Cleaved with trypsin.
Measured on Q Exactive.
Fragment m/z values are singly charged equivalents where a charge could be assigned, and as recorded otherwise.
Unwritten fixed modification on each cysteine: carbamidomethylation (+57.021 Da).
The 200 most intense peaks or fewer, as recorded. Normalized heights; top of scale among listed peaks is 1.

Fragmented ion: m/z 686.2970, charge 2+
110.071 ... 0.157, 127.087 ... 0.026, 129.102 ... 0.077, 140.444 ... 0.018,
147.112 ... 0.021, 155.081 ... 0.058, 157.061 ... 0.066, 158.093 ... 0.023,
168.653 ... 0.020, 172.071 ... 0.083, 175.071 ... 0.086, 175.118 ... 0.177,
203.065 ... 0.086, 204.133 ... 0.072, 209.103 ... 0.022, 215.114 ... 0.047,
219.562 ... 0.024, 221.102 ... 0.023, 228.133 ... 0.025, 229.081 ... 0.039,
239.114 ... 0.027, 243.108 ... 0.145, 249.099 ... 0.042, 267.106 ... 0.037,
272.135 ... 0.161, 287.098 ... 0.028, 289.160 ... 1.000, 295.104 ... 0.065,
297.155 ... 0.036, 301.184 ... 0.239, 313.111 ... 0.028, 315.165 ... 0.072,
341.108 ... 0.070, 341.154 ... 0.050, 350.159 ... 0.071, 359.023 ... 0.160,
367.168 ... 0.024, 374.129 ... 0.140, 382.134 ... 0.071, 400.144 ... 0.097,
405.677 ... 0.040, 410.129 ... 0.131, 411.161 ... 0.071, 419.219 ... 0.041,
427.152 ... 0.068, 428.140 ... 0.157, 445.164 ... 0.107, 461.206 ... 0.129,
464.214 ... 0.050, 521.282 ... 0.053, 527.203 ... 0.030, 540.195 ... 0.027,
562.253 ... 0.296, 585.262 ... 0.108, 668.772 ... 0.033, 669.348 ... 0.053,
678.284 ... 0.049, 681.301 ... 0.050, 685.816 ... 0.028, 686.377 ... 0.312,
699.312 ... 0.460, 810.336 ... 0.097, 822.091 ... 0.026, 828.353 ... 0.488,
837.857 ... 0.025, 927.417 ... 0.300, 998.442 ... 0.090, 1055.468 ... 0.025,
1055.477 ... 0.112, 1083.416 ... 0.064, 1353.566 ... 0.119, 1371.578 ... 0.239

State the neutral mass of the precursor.
The neutral mass is 1370.579 Da, from (m/z − 1.00728) × 2.

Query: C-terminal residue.
R, that is, arginine.

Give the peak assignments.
{"175.118": "y1 +R", "289.160": "y2 +N", "461.206": "y4 +GD", "562.253": "y5 +T", "699.312": "y6 +H", "350.159": "y6 2+", "828.353": "y7 +E", "927.417": "y8 +V", "464.214": "y8 2+", "1055.477": "y10 +GA", "585.262": "y11 2+ +N", "203.065": "b2 +SD", "374.129": "b4 +NG", "445.164": "b5 +A", "810.336": "b8 +VEH", "1083.416": "b11 +TGD", "158.093": "y1-NH3", "272.135": "y2-NH3", "681.301": "y6-H2O", "341.154": "y6-H2O 2+", "427.152": "b5-H2O", "428.140": "b5-NH3", "527.203": "b6-NH3", "175.071": "a2", "1371.578": "p", "172.071": "internal NG", "221.102": "internal HT-H2O", "228.133": "internal GAV", "239.114": "internal HT", "243.108": "internal NGA", "249.099": "internal EH-H2O", "267.106": "internal EH", "287.098": "internal DNG", "411.161": "internal HTGD", "110.071": "H immonium"}

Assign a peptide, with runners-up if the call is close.
SDNGAVEHTGDNR
Probability: 99%
Other candidates: none close

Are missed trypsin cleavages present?
Missed sites: 0.

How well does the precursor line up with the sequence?
The expected m/z is 686.2978, making the error -1.2 ppm.